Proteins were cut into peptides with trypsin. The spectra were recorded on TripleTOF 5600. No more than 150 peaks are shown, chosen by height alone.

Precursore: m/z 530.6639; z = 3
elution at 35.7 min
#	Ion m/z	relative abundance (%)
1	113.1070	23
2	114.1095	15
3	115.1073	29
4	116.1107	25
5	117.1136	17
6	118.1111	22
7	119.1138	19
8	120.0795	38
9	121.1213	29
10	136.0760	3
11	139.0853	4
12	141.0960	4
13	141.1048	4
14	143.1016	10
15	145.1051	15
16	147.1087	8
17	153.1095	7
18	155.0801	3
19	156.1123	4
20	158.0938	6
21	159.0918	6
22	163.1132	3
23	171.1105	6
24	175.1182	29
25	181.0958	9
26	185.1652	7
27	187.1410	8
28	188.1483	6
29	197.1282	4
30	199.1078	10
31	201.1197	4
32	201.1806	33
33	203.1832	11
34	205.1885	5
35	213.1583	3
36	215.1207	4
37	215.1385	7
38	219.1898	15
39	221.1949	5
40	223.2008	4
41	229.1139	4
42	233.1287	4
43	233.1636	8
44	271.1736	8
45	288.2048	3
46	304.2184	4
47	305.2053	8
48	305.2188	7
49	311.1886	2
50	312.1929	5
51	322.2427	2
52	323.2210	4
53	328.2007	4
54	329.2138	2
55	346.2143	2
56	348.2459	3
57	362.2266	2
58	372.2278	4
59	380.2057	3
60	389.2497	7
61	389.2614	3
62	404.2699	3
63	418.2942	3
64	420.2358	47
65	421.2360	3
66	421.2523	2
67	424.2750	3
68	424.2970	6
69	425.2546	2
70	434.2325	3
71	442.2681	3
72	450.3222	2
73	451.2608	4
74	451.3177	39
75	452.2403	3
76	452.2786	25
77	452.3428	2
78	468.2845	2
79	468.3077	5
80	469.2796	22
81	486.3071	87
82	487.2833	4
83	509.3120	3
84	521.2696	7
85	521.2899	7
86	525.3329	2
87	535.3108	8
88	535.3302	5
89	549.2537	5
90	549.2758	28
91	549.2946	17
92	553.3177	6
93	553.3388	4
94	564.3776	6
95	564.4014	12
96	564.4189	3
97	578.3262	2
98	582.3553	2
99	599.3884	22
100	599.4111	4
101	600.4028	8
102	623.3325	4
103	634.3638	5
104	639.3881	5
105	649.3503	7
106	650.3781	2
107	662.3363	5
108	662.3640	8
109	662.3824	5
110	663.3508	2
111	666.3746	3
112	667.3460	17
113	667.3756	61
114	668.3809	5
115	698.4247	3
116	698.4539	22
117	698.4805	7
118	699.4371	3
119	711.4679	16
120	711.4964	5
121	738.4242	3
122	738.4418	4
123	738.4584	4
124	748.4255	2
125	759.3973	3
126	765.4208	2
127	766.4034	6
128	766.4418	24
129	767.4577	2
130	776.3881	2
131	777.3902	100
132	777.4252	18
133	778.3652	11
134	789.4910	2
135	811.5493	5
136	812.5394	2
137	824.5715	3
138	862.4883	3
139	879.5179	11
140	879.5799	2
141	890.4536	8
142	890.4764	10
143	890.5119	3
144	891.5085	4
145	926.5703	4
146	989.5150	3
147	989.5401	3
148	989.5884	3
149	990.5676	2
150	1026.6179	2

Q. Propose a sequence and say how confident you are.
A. (itraq8)-FTNVIFLK(itraq8)
Probability correct: 99%

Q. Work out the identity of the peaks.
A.
| m/z | ion |
|---|---|
| 113.1070 | reporter ion |
| 114.1095 | reporter ion |
| 115.1073 | reporter ion |
| 116.1107 | reporter ion |
| 117.1136 | reporter ion |
| 118.1111 | reporter ion |
| 119.1138 | reporter ion |
| 121.1213 | reporter ion |
| 404.2699 | y(4)-NH3^2+ |
| 451.3177 | y(1) |
| 452.2786 | b(1) |
| 525.3329 | a(2) |
| 535.3108 | b(2)-H2O |
| 553.3388 | b(2) |
| 564.4014 | y(2) |
| 639.3881 | a(3) |
| 649.3503 | b(3)-H2O |
| 667.3756 | b(3) |
| 668.3809 | b(3) 13C |
| 711.4679 | y(3) |
| 738.4418 | a(4) |
| 748.4255 | b(4)-H2O |
| 766.4418 | b(4) |
| 862.4883 | b(5)-NH3 |
| 879.5179 | b(5) |

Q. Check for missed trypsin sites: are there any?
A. It has none.